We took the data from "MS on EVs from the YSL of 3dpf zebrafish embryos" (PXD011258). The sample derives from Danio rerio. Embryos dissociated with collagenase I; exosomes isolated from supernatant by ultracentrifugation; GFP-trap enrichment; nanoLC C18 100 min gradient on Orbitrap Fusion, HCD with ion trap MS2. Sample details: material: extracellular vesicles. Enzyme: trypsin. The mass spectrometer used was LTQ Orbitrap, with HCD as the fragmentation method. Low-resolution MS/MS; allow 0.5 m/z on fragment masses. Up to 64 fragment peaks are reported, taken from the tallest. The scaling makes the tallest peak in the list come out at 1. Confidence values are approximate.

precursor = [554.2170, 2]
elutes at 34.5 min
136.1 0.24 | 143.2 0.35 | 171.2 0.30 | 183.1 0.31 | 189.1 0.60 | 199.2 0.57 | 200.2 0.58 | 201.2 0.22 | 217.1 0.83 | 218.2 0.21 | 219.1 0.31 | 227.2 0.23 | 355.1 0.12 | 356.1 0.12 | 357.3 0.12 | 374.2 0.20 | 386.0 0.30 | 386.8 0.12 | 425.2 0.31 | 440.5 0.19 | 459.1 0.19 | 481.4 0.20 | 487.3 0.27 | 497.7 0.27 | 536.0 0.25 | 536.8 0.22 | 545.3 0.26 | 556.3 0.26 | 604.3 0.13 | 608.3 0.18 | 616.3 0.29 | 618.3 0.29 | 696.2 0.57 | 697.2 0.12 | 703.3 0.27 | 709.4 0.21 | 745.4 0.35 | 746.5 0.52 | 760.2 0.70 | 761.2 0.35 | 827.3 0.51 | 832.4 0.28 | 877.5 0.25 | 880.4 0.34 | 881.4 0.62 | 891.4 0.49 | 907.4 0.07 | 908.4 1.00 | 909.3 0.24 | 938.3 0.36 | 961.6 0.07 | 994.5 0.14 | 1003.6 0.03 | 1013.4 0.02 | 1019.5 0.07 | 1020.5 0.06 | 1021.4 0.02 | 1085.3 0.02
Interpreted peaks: y3 +SYR at 425.2, y4 +M at 556.3, y5 +M(+15.99) at 703.3, y6 +G at 760.2, y7 +M at 891.4, b2 +SE at 217.1, y8-NH3 at 1003.6, b2-H2O at 199.2, a2 at 189.1, parent-H2O++ at 545.3, Imm-Y at 136.1, y6 13C at 761.2
Peptide candidates:
* SEMGM(+15.99)MSYR, probability 85%
* SEMGMM(+15.99)SYR, probability 15%
Calculated mass: 1106.4195 Da; Precursor error: -0.0 ppm; Share of listed intensity explained: 29%; Bonds covered: 5 of 8; Source protein: Beta-crystallin B1 (crybb1l1, E7F8M1); Protein positions: 23-31; Observed mass: 1106.419 Da